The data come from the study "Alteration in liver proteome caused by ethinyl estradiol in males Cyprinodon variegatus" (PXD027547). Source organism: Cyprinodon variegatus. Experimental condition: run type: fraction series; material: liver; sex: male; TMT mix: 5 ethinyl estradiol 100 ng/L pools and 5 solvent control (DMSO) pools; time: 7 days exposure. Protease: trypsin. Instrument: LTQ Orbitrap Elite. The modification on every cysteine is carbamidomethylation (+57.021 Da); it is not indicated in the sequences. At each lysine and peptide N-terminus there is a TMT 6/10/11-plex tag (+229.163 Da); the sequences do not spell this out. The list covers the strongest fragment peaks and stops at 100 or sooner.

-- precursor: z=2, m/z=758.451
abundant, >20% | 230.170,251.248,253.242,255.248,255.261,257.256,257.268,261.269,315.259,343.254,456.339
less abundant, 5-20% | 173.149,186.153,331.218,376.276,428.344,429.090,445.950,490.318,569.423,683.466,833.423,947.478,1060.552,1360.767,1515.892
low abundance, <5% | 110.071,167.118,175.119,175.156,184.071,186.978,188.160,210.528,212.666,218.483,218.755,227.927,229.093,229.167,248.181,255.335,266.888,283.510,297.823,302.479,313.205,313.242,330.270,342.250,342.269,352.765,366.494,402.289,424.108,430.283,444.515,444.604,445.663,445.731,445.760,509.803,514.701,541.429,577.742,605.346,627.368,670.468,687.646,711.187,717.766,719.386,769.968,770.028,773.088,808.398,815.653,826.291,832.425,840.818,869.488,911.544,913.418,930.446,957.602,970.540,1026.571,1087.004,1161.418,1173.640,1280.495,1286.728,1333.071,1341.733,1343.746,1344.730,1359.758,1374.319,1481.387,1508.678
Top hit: LIINNNDNK
Match confidence: secure, 99%
Modifications: only the fixed ones | Elemental formula: C60[13C]8H116N16[15N]2O20 | Calculated mass: 1514.8822 Da | Matched intensity: 36% | Bond coverage: 8 of 8 | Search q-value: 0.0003 | Species: Cyprinodon variegatus | Observed mass: 1514.887 Da
Peak identities: 230.170 intact tag, 315.259 a1, 343.254 b1, 376.276 y1, 428.344 a2, 456.339 b2, 490.318 y2, 541.429 a3, 569.423 b3, 605.346 y3, 683.466 b4, 719.386 y4, 833.423 y5, 911.544 b6, 930.446 y6-NH3, 947.478 y6, 1026.571 b7, 1060.552 y7, 1173.640 y8, 1515.892 precursor